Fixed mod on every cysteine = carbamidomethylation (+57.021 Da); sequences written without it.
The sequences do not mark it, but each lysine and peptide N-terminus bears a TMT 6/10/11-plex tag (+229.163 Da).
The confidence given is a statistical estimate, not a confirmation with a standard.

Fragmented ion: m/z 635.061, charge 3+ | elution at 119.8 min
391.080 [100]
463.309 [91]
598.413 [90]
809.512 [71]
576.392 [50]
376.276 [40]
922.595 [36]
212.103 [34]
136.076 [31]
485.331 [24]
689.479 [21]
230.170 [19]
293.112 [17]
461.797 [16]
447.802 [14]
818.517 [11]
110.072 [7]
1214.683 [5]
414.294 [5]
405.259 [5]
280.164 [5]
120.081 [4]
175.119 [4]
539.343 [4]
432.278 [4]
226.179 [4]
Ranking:
  LAALPNIYELISK	confident
PTMs: only the fixed ones; Elemental formula: C84[13C]8H153N17[15N]2O23; Cleavages seen: 10 of 12; Precursor neutral mass: 1902.161 Da
Marked peaks: y1 (376.28), y2 (463.31), y3 (576.39), y4 (689.48), y5 (818.52), b2 (414.29), b3 (485.33), b4 (598.41), b6 (809.51), b7 (922.60), internal-PN (212.10), internal-YE (293.11), Imm-Y (136.08), intact tag (230.17)

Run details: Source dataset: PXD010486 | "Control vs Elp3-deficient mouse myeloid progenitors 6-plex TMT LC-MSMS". The material is from Mus musculus. The study asks how loss of the tRNA-modifying Elongator subunit Elp3 changes the proteome of mouse bone marrow myeloid progenitors. Three pooled control (Elp3fl/fl) and three Elp3-deficient (Elp3fl/fl vav-iCre) samples were labelled with TMT 6-plex, combined and analysed together. Experimental condition: material: bone marrow myeloid progenitor cells (Lineage- Sca1- Kit+); genotypes mixed: control (Elp3 floxed) and Elp3-deficient (Elp3 floxed vav-iCre), 3 each. Enzymatic digestion was performed using trypsin. The peptides were measured on Q Exactive.